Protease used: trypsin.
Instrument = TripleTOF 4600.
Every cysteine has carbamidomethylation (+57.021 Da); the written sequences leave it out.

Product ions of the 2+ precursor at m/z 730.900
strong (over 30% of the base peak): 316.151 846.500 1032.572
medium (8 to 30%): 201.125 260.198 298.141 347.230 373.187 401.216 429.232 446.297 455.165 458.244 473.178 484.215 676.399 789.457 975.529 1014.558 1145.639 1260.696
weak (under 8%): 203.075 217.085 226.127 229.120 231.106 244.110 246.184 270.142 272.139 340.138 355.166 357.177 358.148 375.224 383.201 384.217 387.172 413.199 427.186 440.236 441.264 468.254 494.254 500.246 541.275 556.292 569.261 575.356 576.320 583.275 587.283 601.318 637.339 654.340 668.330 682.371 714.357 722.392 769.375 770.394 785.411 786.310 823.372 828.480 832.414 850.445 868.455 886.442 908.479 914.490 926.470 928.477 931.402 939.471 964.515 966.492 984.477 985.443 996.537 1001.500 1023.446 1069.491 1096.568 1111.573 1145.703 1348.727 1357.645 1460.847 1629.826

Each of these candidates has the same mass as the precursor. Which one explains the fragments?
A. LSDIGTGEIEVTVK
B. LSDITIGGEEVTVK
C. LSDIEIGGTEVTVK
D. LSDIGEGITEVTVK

The answer is D, LSDIGEGITEVTVK. How many b and y ions does each candidate match? 10 for A, 9 for B, 11 for C and 14 for D.

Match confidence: 99%
Fragment annotation:
- b2, 201.125
- int(DI), 229.120
- y2, 246.184
- b3-H2O, 298.141
- b3, 316.151
- y3, 347.230
- int(IGEG), 357.177
- b4, 429.232
- y4, 446.297
- b5-H2O, 468.254
- y6, 676.399
- p-NH3^2, 722.392
- b8, 785.411
- y7, 789.457
- y8-H2O, 828.480
- y8, 846.500
- b9-H2O, 868.455
- b9, 886.442
- y9, 975.529
- y10-H2O, 1014.558
- y10, 1032.572
- b11-H2O, 1096.568
- y11, 1145.639